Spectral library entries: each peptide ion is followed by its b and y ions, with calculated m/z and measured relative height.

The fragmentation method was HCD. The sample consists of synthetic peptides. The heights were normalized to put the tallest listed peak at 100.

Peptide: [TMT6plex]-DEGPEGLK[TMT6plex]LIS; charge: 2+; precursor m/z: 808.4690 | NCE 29
m/z 1271.741 (6) "y10"
m/z 1142.698 (11) "y9"
m/z 1085.677 (5) "y8"
m/z 927.462 (5) "b7"
m/z 859.581 (11) "y6"
m/z 814.378 (4) "b6"
m/z 802.560 (2) "y5"
m/z 757.357 (14) "b5"
m/z 755.948 (100) "b10++"
m/z 699.406 (70) "b9++"
m/z 689.476 (8) "y4"
m/z 642.864 (44) "b8++"
m/z 628.314 (1) "b4"
m/z 531.261 (11) "b3"
m/z 474.240 (24) "b2"
m/z 345.197 (21) "b1"

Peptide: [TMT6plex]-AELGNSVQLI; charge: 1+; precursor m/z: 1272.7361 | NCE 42
m/z 1028.557 (2) "b8"
m/z 900.499 (4) "b7"
m/z 801.430 (21) "b6"
m/z 714.398 (38) "b5"
m/z 600.355 (29) "b4"
m/z 543.334 (25) "b3"
m/z 430.250 (100) "b2"
m/z 301.207 (49) "b1"
m/z 132.102 (1) "y1"

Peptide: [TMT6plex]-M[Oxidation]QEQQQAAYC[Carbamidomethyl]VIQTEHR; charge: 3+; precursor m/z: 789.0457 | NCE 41
m/z 1475.706 (2) "y12"
m/z 1347.647 (10) "y11"
m/z 1276.610 (18) "y10"
m/z 1205.573 (25) "y9"
m/z 1160.557 (7) "b8"
m/z 1089.520 (7) "b7"
m/z 1042.510 (38) "y8"
m/z 1018.482 (10) "b6"
m/z 890.424 (36) "b5"
m/z 882.479 (33) "y7"
m/z 783.411 (62) "y6"
m/z 762.365 (85) "b4"
m/z 670.327 (42) "y5"
m/z 634.307 (100) "b3"
m/z 603.290 (1) "y9++"
m/z 542.268 (18) "y4"
m/z 505.264 (79) "b2"
m/z 441.220 (6) "y3"
m/z 377.206 (58) "b1"
m/z 312.178 (89) "y2"
m/z 175.119 (89) "y1"

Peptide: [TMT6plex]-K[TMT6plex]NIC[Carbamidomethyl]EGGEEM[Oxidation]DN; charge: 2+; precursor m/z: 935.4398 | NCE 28
m/z 1475.756 (3) "b9"
m/z 1346.714 (6) "b8"
m/z 1217.671 (2) "b7"
m/z 1160.650 (3) "b6"
m/z 1103.628 (10) "b5"
m/z 1056.324 (2) "y9"
m/z 974.586 (5) "b4"
m/z 896.294 (2) "y8"
m/z 869.413 (100) "b11++"
m/z 814.555 (8) "b3"
m/z 811.900 (30) "b10++"
m/z 767.251 (7) "y7"
m/z 738.382 (29) "b9++"
m/z 710.230 (1) "y6"
m/z 701.471 (3) "b2"
m/z 673.861 (16) "b8++"
m/z 609.339 (3) "b7++"
m/z 587.428 (7) "b1"
m/z 580.829 (2) "b6++"
m/z 524.166 (3) "y4"
m/z 395.123 (8) "y3"
m/z 248.088 (2) "y2"

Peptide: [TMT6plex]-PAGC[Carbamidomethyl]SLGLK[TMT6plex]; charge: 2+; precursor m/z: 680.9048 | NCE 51
m/z 872.450 (26) "b7"
m/z 815.428 (15) "b6"
m/z 746.497 (11) "y5"
m/z 702.344 (66) "b5"
m/z 659.465 (16) "y4"
m/z 615.312 (79) "b4"
m/z 546.381 (67) "y3"
m/z 489.360 (24) "y2"
m/z 455.282 (63) "b3"
m/z 398.260 (85) "b2"
m/z 376.276 (100) "y1"
m/z 327.223 (16) "b1"

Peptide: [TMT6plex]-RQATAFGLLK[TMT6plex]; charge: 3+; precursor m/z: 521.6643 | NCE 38
m/z 1187.710 (2) "b9"
m/z 1074.626 (11) "b8"
m/z 1049.656 (2) "y8"
m/z 961.542 (20) "b7"
m/z 904.520 (4) "b6"
m/z 877.571 (7) "y6"
m/z 806.534 (15) "y5"
m/z 757.452 (13) "b5"
m/z 686.415 (6) "b4"
m/z 659.465 (56) "y4"
m/z 602.444 (18) "y3"
m/z 594.359 (9) "b9++"
m/z 537.817 (26) "b8++"
m/z 489.360 (98) "y2"
m/z 481.274 (57) "b7++"
m/z 452.764 (23) "b6++"
m/z 386.271 (6) "b1"
m/z 379.230 (24) "b5++"
m/z 376.276 (100) "y1"
m/z 343.711 (18) "b4++"
m/z 293.187 (4) "b3++"
m/z 257.669 (4) "b2++"
m/z 245.184 (4) "y2++"
m/z 193.639 (3) "b1++"

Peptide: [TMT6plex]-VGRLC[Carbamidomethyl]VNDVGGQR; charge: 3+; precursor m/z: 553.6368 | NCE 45
m/z 1143.614 (5) "b8"
m/z 1117.542 (7) "y10"
m/z 1028.587 (2) "b7"
m/z 1004.458 (10) "y9"
m/z 844.427 (11) "y8"
m/z 745.359 (19) "y7"
m/z 742.896 (2) "b12++"
m/z 678.866 (3) "b11++"
m/z 665.836 (2) "y12++"
m/z 655.445 (4) "b4"
m/z 650.356 (7) "b10++"
m/z 631.316 (13) "y6"
m/z 621.845 (4) "b9++"
m/z 572.311 (80) "b8++"
m/z 542.361 (1) "b3"
m/z 516.289 (66) "y5"
m/z 514.797 (13) "b7++"
m/z 457.776 (2) "b6++"
m/z 417.220 (28) "y4"
m/z 408.242 (9) "b5++"
m/z 386.260 (10) "b2"
m/z 360.199 (3) "y3"
m/z 329.239 (13) "b1"
m/z 328.226 (4) "b4++"
m/z 303.178 (3) "y2"
m/z 271.684 (14) "b3++"
m/z 175.119 (100) "y1"

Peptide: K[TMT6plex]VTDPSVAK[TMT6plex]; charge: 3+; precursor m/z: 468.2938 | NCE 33
m/z 857.493 (6) "b6"
m/z 730.466 (12) "y5"
m/z 673.408 (74) "b4"
m/z 633.413 (33) "y4"
m/z 558.381 (13) "b3"
m/z 546.381 (30) "y3"
m/z 457.334 (27) "b2"
m/z 447.313 (100) "y2"
m/z 429.250 (4) "b6++"
m/z 385.734 (5) "b5++"
m/z 376.276 (42) "y1"
m/z 365.737 (31) "y5++"
m/z 337.208 (3) "b4++"

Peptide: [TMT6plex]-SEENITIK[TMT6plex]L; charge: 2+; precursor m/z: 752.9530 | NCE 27
m/z 1188.704 (3) "y8"
m/z 1059.661 (6) "y7"
m/z 1016.546 (8) "b7"
m/z 930.619 (8) "y6"
m/z 903.462 (9) "b6"
m/z 816.576 (7) "y5"
m/z 802.414 (17) "b5"
m/z 703.492 (24) "y4"
m/z 689.330 (12) "b4"
m/z 687.406 (100) "b8++"
m/z 602.444 (10) "y3"
m/z 575.287 (14) "b3"
m/z 489.360 (26) "y2"
m/z 446.245 (17) "b2"
m/z 317.202 (11) "b1"